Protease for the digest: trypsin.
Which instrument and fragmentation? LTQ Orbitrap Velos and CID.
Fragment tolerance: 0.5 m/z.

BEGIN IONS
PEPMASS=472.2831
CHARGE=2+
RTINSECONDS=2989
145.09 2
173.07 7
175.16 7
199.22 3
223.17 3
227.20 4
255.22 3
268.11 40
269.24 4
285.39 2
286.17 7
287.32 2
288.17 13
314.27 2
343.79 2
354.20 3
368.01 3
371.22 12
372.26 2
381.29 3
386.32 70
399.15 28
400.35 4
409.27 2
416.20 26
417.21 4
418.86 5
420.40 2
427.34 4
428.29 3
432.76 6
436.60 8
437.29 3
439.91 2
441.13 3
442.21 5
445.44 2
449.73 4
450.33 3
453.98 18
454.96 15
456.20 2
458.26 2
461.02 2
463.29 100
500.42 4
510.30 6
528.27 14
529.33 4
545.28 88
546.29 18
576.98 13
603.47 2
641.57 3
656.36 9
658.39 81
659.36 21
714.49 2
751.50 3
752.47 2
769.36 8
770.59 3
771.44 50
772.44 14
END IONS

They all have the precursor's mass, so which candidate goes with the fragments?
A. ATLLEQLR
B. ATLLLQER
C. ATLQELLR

A, that is, ATLLEQLR.

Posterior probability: 0.99
Peak assignments: y1 (175.16) | y2 (288.17) | y3 (416.20) | y4 (545.28) | y5 (658.39) | y6 (771.44) | y6++ (386.32) | y7++ (436.60) | b2 (173.07) | b3 (286.17) | b4 (399.15) | b5 (528.27) | b6 (656.36) | b7 (769.36) | b3-H2O (268.11) | b4-H2O (381.29) | b5-H2O (510.30) | b7-H2O (751.50) | a2 (145.09) | a4 (371.22) | p-H2O++ (463.29) | y3 isotope (417.21) | b5 isotope (529.33) | y4 isotope (546.29) | y5 isotope (659.36) | y6 isotope (772.44)